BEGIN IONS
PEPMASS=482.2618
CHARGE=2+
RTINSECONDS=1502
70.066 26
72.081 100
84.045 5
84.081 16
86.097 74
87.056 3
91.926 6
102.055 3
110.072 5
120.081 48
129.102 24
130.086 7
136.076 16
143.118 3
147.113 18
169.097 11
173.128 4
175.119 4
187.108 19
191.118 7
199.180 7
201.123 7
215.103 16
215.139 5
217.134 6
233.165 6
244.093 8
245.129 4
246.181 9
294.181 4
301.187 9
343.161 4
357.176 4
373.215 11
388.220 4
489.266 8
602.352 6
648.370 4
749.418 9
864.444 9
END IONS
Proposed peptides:
  VDFLNEVK, probability 99%
Chemical formula: C44H70N10O14
Precursor mass error: +1.8 ppm
Bond coverage: 6 of 7
Organism: Coprothermobacter proteolyticus
Measured neutral mass: 962.509 Da
Stretches of unproven order: N5-E6
Peak labels: 72.081: immonium V | 84.045: immonium E-H2O | 84.081: immonium K-NH3 | 86.097: immonium L/I | 87.056: immonium N | 102.055: immonium E | 120.081: immonium F | 129.102: y1-H2O | 130.086: y1-NH3 | 147.113: y1 | 187.108: a2 | 215.103: b2 | 244.093: internal NE | 246.181: y2 | 343.161: internal NEV | 357.176: internal LNE | 489.266: y4 | 602.352: y5 | 749.418: y6 | 864.444: y7

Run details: A cellulose-degrading, methane-producing microbial consortium (SEM1b) enriched from a biogas reactor was grown on spruce cellulose and sampled over its life cycle at eight time points in triplicate flasks. Metaproteomics, with metatranscriptomics and metabolomics, was used to estimate absolute protein and RNA levels and protein-to-RNA ratios per population over time. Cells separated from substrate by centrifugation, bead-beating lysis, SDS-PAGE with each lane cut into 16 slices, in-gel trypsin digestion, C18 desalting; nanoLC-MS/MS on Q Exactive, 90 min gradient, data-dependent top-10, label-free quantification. Conditions of this sample: organism: SEM1b microbial consortium (Ruminiclostridium thermocellum, Coprothermobacter proteolyticus, Methanothermobacter thermautotrophicus and others); material: cells from culture; medium: spruce cellulose medium; time: 13 h. Protease used: trypsin. The measurements used Q Exactive as the mass spectrometer and HCD for fragmentation.